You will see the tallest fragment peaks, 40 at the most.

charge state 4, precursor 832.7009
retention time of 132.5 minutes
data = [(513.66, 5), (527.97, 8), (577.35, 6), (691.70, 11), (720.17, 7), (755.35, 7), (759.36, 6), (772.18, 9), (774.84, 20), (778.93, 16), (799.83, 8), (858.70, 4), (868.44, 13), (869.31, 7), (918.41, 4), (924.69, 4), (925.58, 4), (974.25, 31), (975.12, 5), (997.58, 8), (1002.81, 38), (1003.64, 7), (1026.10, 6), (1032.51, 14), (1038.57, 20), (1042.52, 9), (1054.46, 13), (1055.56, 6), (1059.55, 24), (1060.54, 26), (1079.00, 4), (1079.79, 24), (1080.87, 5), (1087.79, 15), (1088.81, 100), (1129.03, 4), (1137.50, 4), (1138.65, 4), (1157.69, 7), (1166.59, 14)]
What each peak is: 1002.81 = y18++, 974.25 = y17++, 1059.55 = y19++, 1166.59 = y22++, 1054.46 = b10+, 868.44 = b8+, 691.70 = b14++, 527.97 = b10++, 997.58 = b9+, 869.31 = b8+ isotope, 577.35 = b11++, 1055.56 = b10+ isotope, 1137.50 = y21++, 1079.00 = y20-H2O++
Top candidate: DTPSRVVIEGVGNGPLSALVDALRRQFNISF
Match probability: 0.90
Modifications: none | Elemental formula: C147H239N43O45 | Calculated mass: 3326.7735 Da | Precursor error: +0.3 ppm | Matched intensity: 36% | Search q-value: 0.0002 | From protein: 2-isopropylmalate synthase (leu3, O59736) | Residues: 493-523 | Observed mass: 3326.774 Da

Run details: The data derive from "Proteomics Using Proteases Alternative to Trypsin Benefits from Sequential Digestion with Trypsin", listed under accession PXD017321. The biological source of the sample is Schizosaccharomyces pombe OY26. Experimental condition: strain: oy26; material: whole cell lysate; extract: in-gel digest with AspN. Digestion: Asp-N. The measurements used LTQ Orbitrap Elite as the mass spectrometer and CID for fragmentation. The fragment scans are low resolution (about ±0.5 m/z).